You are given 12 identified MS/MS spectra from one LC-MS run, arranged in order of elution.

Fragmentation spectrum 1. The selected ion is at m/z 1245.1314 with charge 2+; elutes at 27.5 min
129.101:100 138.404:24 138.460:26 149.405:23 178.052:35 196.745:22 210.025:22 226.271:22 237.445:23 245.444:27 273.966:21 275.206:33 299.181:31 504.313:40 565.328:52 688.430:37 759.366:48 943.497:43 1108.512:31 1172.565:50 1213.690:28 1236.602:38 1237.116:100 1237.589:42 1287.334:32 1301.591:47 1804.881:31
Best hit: AARPSFEAIGGEDEGKGEAITQKK (0.90)
Matched peaks:
275.206 y2 +KK
504.313 y4 +TQ
688.430 y6 +AI
299.181 b3 +AAR
759.366 b7
943.497 b9 +AI
1301.591 b13
129.101 y1-H2O
1236.602 precursor-NH3^2

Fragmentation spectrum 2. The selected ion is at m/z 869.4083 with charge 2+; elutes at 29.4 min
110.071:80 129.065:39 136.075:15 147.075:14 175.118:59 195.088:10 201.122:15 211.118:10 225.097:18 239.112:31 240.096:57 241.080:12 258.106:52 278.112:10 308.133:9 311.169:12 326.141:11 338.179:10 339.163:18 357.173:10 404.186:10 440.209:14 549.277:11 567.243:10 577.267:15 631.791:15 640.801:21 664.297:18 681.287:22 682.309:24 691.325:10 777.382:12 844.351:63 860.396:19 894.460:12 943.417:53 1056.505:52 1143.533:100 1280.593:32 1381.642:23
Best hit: EQVTHSLVYNYNDR (0.99)
Matched peaks:
175.118 y1 +R
404.186 y3 +ND
567.243 y4 +Y
681.287 y5 +N
844.351 y6 +Y
943.417 y7 +V
1056.505 y8 +L
1143.533 y9 +S
1280.593 y10 +H
640.801 y10^2
1381.642 y11 +T
691.325 y11^2
258.106 b2 +EQ
357.173 b3 +V
682.309 b6 +THS
894.460 b8 +LV
631.791 y10-H2O^2
240.096 b2-H2O
241.080 b2-NH3
339.163 b3-H2O
440.209 b4-H2O
577.267 b5-H2O
664.297 b6-H2O
777.382 b7-H2O
860.396 precursor-H2O^2
201.122 int. VT
211.118 int. TH-CO
225.097 int. HS
239.112 int. TH
278.112 int. YN
308.133 int. THS-H2O
326.141 int. THS
338.179 int. VTH
110.071 imm. H
136.075 imm. Y

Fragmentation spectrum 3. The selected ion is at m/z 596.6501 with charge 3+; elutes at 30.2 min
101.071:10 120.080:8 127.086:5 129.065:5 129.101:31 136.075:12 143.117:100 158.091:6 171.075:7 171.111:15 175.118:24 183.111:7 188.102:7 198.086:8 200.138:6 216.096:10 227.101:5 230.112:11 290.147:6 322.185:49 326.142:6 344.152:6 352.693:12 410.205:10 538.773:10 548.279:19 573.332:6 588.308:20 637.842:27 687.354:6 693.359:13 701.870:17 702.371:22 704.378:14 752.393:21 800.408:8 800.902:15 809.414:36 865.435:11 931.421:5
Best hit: GINTQVVKEDRPEFR (0.99)
Matched peaks:
175.118 y1 +R
322.185 y2 +F
548.279 y4 +PE
704.378 y5 +R
352.693 y5^2
410.205 y6^2 +D
538.773 y8^2 +KE
588.308 y9^2 +V
637.842 y10^2 +V
701.870 y11^2 +Q
752.393 y12^2 +T
809.414 y13^2 +N
171.111 b2 +GI
158.091 y1-NH3
687.354 y5-NH3
931.421 y7-NH3
693.359 y11-NH3^2
800.408 y13-H2O^2
800.902 y13-NH3^2
143.117 a2
188.102 int. NT-CO
198.086 int. NT-H2O
216.096 int. NT
227.101 int. PE
230.112 int. TQ
326.142 int. NTQ-H2O
344.152 int. NTQ
101.071 imm. Q
120.080 imm. F
702.371 y11^2 isotope

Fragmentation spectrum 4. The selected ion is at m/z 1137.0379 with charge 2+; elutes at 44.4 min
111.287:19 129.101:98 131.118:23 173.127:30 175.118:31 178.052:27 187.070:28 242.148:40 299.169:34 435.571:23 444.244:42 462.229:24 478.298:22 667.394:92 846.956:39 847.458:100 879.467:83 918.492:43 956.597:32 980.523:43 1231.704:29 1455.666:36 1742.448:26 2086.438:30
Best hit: LQGVDAAYWC[Carbamidomethyl]ETPDKNHLR (0.90)
Matched peaks:
175.118 y1 +R
667.394 y5
879.467 y7 +PD
980.523 y8 +T
1455.666 y11 +WC[Carbamidomethyl]E
242.148 b2 +LQ
299.169 b3 +G

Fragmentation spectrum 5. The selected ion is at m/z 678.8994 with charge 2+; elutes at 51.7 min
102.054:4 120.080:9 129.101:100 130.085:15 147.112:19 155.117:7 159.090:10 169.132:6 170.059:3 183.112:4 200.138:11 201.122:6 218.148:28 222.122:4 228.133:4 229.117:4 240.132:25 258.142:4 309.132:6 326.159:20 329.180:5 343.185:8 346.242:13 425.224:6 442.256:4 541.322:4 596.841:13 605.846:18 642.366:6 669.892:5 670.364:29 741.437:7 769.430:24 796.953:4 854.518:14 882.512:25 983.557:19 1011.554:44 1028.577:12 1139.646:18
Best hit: WRVVEVLEKAK (0.99)
Matched peaks:
147.112 y1 +K
218.148 y2 +A
346.242 y3 +K
343.185 b2 +WR
442.256 b3 +V
541.322 b4 +V
670.364 b5 +E
769.430 b6 +V
882.512 b7 +L
1011.554 b8 +E
1139.646 b9 +K
605.846 b10^2 +A
129.101 y1-H2O
130.085 y1-NH3
200.138 y2-H2O
201.122 y2-NH3
326.159 b2-NH3
425.224 b3-NH3
596.841 b10-H2O^2
642.366 a5
741.437 a6
854.518 a7
983.557 a8
669.892 precursor-H2O^2
229.117 int. VE
240.132 int. EK-H2O
258.142 int. EK
329.180 int. EKA
102.054 imm. E
159.090 imm. W

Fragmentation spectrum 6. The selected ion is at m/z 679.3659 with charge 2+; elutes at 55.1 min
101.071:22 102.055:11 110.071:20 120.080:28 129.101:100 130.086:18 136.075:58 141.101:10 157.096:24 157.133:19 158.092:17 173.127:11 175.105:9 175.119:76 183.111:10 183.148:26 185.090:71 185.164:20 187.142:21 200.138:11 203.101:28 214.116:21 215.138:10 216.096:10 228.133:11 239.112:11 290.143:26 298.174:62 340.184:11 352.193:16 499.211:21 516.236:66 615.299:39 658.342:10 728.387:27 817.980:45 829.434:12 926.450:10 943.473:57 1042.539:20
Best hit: TTLVNTLVPEDR (0.99)
Matched peaks:
175.119 y1 +R
290.143 y2 +D
516.236 y4 +PE
615.299 y5 +V
728.387 y6 +L
829.434 y7 +T
943.473 y8 +N
1042.539 y9 +V
203.101 b2 +TT
158.092 y1-NH3
499.211 y4-NH3
926.450 y8-NH3
185.090 b2-H2O
298.174 b3-H2O
175.105 a2
187.142 int. TL-CO
214.116 int. VN
215.138 int. TL
216.096 int. NT
102.055 imm. E

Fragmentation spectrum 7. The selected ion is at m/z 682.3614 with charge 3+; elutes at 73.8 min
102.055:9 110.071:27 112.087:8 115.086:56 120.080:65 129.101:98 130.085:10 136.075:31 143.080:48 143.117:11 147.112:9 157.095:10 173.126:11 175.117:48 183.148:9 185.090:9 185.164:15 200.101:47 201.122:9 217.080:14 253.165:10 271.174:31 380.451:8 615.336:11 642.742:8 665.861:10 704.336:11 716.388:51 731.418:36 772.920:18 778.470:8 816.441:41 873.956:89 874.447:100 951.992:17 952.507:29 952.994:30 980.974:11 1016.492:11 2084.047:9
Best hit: AAGVDSITTNRIDVLC[Carbamidomethyl]ALR (0.99)
Matched peaks:
175.117 y1 +R
731.418 y6
615.336 y10^2
665.861 y11^2 +T
716.388 y12^2 +T
772.920 y13^2 +I
816.441 y14^2 +S
873.956 y15^2 +D
951.992 y17^2 +GV
143.080 b2 +AA
200.101 b3 +G
271.174 y2-NH3
115.086 a2
129.101 int. GV-CO
157.095 int. GV
173.126 int. SI-CO
201.122 int. SI
112.087 imm. R-NH3

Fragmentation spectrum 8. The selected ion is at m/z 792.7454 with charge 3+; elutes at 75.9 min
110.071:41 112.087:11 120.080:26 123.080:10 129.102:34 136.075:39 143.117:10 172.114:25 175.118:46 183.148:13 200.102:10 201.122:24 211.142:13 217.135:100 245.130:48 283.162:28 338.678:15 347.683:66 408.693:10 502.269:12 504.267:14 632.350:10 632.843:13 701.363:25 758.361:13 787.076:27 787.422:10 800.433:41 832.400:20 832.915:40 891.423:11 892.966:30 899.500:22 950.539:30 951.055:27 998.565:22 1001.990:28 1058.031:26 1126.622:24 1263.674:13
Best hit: MLIAQRPSLTEEVVDEFRSR (0.90)
Matched peaks:
175.118 y1 +R
283.162 y4^2 +FRS
347.683 y5^2 +E
504.267 y8^2 +VVD
245.130 b2 +ML
1058.031 b18^2
338.678 y5-H2O^2
891.423 y7-NH3
217.135 a2
787.076 precursor-NH3^3
112.087 imm. R-NH3
120.080 imm. F

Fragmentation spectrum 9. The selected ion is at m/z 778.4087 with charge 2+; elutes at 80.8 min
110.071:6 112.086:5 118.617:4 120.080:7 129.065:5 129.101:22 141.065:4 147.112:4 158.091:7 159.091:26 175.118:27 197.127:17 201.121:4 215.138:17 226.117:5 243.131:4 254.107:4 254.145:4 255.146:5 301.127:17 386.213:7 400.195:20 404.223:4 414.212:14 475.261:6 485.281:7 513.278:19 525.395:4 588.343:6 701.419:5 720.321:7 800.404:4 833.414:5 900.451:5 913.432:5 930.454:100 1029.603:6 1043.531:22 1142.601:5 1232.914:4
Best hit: LGGWVIPLGGASTGDR (0.90)
Matched peaks:
175.118 y1 +R
720.321 y8
833.414 y9 +L
930.454 y10 +P
1043.531 y11 +I
1142.601 y12 +V
414.212 b4
513.278 b5 +V
158.091 y1-NH3
913.432 y10-NH3
386.213 a4
485.281 a5
129.065 int. GA
301.127 int. GGW
400.195 int. GGWV
112.086 imm. R-NH3
159.091 imm. W

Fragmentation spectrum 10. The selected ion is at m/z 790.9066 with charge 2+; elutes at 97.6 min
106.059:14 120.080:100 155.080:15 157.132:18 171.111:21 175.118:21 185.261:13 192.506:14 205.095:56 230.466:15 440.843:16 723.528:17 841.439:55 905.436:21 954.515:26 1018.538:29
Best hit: FGASSLLNDLLM[Oxidation]QR (0.90)
Matched peaks:
175.118 y1 +R
205.095 b2 +FG
905.436 b9
1018.538 b10 +L
120.080 imm. F

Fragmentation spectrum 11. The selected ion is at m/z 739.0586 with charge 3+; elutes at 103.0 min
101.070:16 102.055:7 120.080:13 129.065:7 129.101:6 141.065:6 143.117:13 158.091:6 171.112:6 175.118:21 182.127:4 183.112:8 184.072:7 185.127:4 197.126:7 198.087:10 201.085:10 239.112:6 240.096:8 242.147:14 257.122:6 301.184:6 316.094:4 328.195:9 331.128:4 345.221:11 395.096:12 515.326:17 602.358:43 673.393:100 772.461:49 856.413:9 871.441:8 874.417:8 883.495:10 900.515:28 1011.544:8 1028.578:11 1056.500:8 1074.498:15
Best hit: GTGLEGM[Oxidation]VLAELQQVASGLGIR (0.90)
Matched peaks:
175.118 y1 +R
345.221 y3 +GI
515.326 y5 +GL
602.358 y6 +S
673.393 y7 +A
772.461 y8 +V
900.515 y9 +Q
1028.578 y10 +Q
874.417 b9
1074.498 b11 +AE
158.091 y1-NH3
328.195 y3-NH3
883.495 y9-NH3
1011.544 y10-NH3
141.065 b2-H2O
198.087 b3-H2O
856.413 b9-H2O
1056.500 b11-H2O
143.117 int. GL-CO
171.112 int. GL
185.127 int. LA
201.085 int. AE
242.147 int. LQ
257.122 int. QQ
101.070 imm. Q
102.055 imm. E

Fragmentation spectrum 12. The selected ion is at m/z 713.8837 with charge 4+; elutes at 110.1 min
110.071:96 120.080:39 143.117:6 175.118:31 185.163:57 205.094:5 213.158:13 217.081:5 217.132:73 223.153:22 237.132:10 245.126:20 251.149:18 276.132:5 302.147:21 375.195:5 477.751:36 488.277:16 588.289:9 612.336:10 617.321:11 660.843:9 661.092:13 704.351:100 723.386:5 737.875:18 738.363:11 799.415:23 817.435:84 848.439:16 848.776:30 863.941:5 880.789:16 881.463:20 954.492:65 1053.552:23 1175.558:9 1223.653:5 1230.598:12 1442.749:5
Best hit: LVPFGAFVRVDEGIEGLVHISELAER (0.90)
Matched peaks:
175.118 y1 +R
375.195 y3 +AE
488.277 y4 +L
617.321 y5 +E
704.351 y6 +S
817.435 y7 +I
954.492 y8 +H
477.751 y8^2
1053.552 y9 +V
1223.653 y11 +GL
612.336 y11^2
799.415 y22^3
848.439 y23^3 +F
880.789 y24^3 +P
660.843 y24^4
213.158 b2 +LV
185.163 a2
205.094 int. FG
217.081 int. SE
217.132 int. PF-CO
223.153 int. HI-CO
237.132 int. VH
245.126 int. PF
251.149 int. HI
276.132 int. FGA
302.147 int. PFG
110.071 imm. H
120.080 imm. F
661.092 y24^4 isotope
848.776 y23^3 isotope

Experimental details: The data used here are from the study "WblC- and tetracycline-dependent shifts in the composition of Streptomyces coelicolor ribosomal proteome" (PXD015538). Origin (species): Streptomyces coelicolor A3(2). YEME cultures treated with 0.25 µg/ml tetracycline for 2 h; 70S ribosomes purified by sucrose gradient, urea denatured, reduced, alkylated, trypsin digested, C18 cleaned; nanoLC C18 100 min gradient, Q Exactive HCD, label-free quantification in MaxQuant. For digestion, trypsin was used. Measured on Q Exactive (HCD).